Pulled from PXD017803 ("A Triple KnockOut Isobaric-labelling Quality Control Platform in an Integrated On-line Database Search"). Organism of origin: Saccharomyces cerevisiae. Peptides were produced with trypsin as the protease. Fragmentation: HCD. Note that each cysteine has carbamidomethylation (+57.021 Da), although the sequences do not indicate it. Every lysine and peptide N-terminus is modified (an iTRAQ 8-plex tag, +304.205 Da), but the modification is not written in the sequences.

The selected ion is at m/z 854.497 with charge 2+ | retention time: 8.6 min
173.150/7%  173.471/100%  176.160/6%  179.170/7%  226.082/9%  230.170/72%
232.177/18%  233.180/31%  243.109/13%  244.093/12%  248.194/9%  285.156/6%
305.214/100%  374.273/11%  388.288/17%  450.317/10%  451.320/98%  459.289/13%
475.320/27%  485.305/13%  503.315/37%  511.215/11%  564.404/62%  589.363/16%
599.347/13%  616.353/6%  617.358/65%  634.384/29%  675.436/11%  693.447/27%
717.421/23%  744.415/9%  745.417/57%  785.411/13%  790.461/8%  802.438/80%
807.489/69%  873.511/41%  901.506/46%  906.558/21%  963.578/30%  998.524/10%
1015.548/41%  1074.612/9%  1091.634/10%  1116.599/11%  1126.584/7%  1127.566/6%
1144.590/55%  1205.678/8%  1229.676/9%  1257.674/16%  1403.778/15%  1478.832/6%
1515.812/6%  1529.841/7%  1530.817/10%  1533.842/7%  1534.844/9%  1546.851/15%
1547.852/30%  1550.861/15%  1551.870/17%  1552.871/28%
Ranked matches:
* PTNQGVNELK | highly likely, 90%
Modified residues: only the fixed ones; Formula: C60[13C]14H126N20[15N]2O23; Theoretical neutral mass: 1706.9777 Da; Matched intensity: 68%; Backbone bonds with an ion: 8 of 9
Labelled peaks:
mz,ion
451.320,y1
564.404,y2
693.447,y3
807.489,y4
906.558,y5
963.578,y6
1091.634,y7
1205.678,y8
503.315,b2
617.358,b3
745.417,b4
802.438,b5
901.506,b6
1015.548,b7
1144.590,b8
1257.674,b9
675.436,y3-H2O
790.461,y4-NH3
1074.612,y7-NH3
485.305,b2-H2O
599.347,b3-H2O
785.411,b5-NH3
998.524,b7-NH3
1126.584,b8-H2O
1127.566,b8-NH3
374.273,a1
475.320,a2
589.363,a3
717.421,a4
873.511,a6
1116.599,a8
1229.676,a9
226.082,int NE-H2O
243.109,int NQ
244.093,int NE
285.156,int QGV
305.214,tag ion